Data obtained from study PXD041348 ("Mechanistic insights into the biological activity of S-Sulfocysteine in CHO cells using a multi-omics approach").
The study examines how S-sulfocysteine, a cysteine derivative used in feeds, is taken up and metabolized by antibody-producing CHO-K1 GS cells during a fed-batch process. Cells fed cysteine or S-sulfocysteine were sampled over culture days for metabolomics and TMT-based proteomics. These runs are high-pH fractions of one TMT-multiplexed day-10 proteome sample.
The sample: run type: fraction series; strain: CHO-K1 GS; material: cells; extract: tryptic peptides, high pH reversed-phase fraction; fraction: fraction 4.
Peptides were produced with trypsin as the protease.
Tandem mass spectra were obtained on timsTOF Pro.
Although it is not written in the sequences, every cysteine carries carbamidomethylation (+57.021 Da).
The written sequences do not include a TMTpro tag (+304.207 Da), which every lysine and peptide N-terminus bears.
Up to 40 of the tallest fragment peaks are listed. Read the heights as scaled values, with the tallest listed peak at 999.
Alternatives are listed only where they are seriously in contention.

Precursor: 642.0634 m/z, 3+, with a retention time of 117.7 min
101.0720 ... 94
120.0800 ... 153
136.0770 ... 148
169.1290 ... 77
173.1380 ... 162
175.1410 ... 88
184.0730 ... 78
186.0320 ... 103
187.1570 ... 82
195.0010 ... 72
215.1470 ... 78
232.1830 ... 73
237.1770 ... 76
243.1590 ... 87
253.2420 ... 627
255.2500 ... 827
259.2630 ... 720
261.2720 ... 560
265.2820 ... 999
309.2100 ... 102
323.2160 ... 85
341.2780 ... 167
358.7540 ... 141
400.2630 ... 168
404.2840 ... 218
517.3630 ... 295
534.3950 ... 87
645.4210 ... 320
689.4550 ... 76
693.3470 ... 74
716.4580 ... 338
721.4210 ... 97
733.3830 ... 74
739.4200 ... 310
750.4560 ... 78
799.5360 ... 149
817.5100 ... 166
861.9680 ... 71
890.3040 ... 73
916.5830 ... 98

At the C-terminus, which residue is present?
Lysine [K].

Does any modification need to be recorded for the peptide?
No, nothing to report.

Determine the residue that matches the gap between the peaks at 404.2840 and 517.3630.
Between the peaks lies a gap of 113.0790, matching leucine or isoleucine (L/I), for which the residue mass is 113.0841.

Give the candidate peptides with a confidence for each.
VLQATVVAVGSGSK
Certainty: 99%

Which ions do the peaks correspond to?
716.4580 = b4, 645.4210 = b3, 739.4200 = y5, 517.3630 = b2, 404.2840 = b1, 817.5100 = b5, 916.5830 = b6, 721.4210 = y5-H2O

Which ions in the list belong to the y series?
y5.